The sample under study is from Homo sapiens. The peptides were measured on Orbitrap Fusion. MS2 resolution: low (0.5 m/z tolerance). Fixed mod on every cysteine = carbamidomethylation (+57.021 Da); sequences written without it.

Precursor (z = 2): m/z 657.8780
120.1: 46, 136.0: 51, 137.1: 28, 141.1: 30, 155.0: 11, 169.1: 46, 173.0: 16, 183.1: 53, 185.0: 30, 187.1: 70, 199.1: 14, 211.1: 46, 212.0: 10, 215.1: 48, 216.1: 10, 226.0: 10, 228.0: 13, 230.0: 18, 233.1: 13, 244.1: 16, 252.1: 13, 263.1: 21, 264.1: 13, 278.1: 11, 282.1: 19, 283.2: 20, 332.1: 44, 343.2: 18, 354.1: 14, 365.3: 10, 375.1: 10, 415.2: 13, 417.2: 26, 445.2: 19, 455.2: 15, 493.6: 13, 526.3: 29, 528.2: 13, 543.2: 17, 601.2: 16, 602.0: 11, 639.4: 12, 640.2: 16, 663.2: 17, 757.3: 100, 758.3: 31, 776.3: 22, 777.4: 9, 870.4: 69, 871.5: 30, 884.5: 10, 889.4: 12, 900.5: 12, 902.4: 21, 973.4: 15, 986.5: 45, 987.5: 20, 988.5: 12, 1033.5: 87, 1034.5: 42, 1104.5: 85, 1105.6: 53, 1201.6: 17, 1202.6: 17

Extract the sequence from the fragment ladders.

Precursor m/z = 657.8780, charge = 2+, neutral mass = 1313.741 Da.

y series | from C-terminus | start H2O + H+ (19.018):
y 185.0: +166.0 = a stretch of undetermined residues
y 415.2: +230.2 = perhaps D + D, or E + T, or M + V (order unknown)
y 543.2: +128.0 = K/Q
y 757.3: +214.1 = perhaps D + V, or L/I + T (order unknown)
y 870.4: +113.1 = L/I
y 1033.5: +163.1 = Y
y 1104.5: +71.0 = A
y 1201.6: +97.1 = P
Remainder from the last y ion to MH+: 113.1 = L/I

Here is the b series, read from the N-terminus and starting from a proton (1.007):
b2 211.1: +210.1 = perhaps L/I + P (order unknown)
b3 282.1: +71.0 = A
b4 445.2: +163.1 = Y
b 900.5: +455.3 = a stretch of undetermined residues
Last b ion to whole peptide (MH+, less water): 396.2 = a stretch of undetermined residues

Together the steps give LPAYL{214.1}(K/Q){230.2}{166.0}, with each open stretch written as its mass. Mass does not tell L from I, so L stands for either.

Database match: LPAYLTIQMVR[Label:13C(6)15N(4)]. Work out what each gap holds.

Gap 214.1 -> TI (214.132)
Gap 230.2 -> MV (230.109)
Gap 166.0 -> R[Label:13C(6)15N(4)] (166.109)
The peptide's calculated mass is 1313.740 Da.

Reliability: 99%
Fragment annotation: 136.0 immonium Y; 183.1 a2; 185.0 y1; 211.1 b2; 282.1 b3; 415.2 y3; 417.2 a4; 445.2 b4; 543.2 y4; 601.2 y10^2; 757.3 y6; 758.3 y6 isotope; 870.4 y7; 871.5 y7 isotope; 900.5 b8; 1033.5 y8; 1034.5 y8 isotope; 1104.5 y9; 1105.6 y9 isotope; 1201.6 y10